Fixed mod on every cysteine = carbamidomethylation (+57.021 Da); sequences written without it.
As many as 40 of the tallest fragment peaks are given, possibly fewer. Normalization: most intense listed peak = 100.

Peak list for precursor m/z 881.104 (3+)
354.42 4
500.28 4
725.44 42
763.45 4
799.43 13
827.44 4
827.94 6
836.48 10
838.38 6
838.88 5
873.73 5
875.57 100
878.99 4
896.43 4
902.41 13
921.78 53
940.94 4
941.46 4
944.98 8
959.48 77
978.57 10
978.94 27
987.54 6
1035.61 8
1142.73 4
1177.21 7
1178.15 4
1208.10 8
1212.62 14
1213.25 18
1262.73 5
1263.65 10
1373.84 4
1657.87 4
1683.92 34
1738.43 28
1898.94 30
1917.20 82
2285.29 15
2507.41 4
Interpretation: DIESQLLSTEESEGRELPKPIATV
Assignment confidence: 90%
Elemental formula: C113H189N29O43; Monoisotopic mass: 2640.3494 Da; Matched intensity: 60%; From protein: AprB (aprB, A6YCU2); Stretches of unproven order: I2-E3, S4-L6, S8-T9, E11-E16, P18-K19, P20-T23
Ion assignments:
y5: 500.28
y7: 725.44
y14^2: 763.45
b7: 799.43
y15^2: 827.94
b23-18^3 or b23-17^3: 836.48
parent-18^3: 875.57
b16^2: 902.41
y17^2: 921.78
y18^2: 978.94
b9: 987.54
y21^2: 1142.73
b23^2: 1262.73
y23^2: 1263.65
b15-17: 1657.87
b17-18: 1898.94
b17: 1917.20
b23-17: 2507.41

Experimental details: Species: Desulfonema magnum str. Montpellier. Recorded for this sample: material: cells; medium: fumarate; extract: whole-cell lysate, in-solution tryptic digest (shotgun). The peptides result from digestion with trypsin. Which instrument? Bruker Daltonics amaZon series. Low-resolution MS/MS; allow 0.5 m/z on fragment masses.